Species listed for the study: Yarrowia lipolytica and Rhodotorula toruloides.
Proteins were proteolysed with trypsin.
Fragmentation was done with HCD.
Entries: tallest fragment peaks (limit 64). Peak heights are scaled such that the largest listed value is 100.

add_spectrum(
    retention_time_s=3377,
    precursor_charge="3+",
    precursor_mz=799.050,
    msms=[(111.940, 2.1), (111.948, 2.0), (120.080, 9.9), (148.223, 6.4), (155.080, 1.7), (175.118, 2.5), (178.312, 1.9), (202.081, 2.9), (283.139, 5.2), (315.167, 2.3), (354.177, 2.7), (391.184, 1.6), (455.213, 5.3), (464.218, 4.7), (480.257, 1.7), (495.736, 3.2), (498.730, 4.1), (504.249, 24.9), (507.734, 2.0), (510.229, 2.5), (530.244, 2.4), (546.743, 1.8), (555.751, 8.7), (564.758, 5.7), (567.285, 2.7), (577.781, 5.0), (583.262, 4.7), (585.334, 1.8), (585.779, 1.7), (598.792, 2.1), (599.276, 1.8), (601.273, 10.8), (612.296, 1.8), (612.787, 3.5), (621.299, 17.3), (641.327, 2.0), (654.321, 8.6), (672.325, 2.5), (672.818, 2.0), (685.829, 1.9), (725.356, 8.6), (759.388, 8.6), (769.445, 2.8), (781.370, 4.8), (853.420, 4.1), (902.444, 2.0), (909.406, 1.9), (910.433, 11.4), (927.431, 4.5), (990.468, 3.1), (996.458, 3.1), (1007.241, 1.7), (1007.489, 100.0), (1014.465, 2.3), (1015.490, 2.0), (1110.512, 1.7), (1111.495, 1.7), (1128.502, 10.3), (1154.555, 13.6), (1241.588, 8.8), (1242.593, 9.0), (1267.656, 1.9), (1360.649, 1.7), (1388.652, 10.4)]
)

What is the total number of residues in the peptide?
23 residues.

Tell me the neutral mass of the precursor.
2394.128 Da, i.e. (m/z − 1.00728) × 3.

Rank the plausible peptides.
{"AFSHSAPTQSNLFPGQASSAFSR": "99%"}

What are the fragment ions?
imm. F 120.080, PG internal 155.080, y1 175.118, SN internal 202.081, PGQ internal 283.139, SNL internal 315.167, y7-H2O 2+ 354.177, b8-H2O 2+ 391.184, b9-H2O 2+ 455.213, b9 2+ 464.218, y4 480.257, y10-NH3 2+ 495.736, b10-H2O 2+ 498.730, y10 2+ 504.249, b10 2+ 507.734, b11-H2O 2+ 555.751, b11 2+ 564.758, y5 567.285, y11 2+ 577.781, b6-H2O 583.262, b6 601.273, b12-H2O 2+ 612.296, b12-NH3 2+ 612.787, b12 2+ 621.299, PTQSNL internal 641.327, y6 654.321, b13-H2O 2+ 685.829, y7 725.356, b8-H2O 781.370, y8 853.420, y9 910.433, b9 927.431, y10-NH3 990.468, b10-H2O 996.458, y10 1007.489, b10 1014.465, b11-NH3 1111.495, b11 1128.502, y11 1154.555, b12 1241.588, b12 13C 1242.593, y12 1267.656, b13 1388.652

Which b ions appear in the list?
b6, b9, b10, b11, b12 and b13.

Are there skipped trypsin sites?
Zero missed sites.

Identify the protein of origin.
RNA polymerase II degradation factor 1 (Rt10032_c02g1048, A0A511K9K8, Rhodotorula toruloides), residues 562 to 584 (shared; other genes: 1).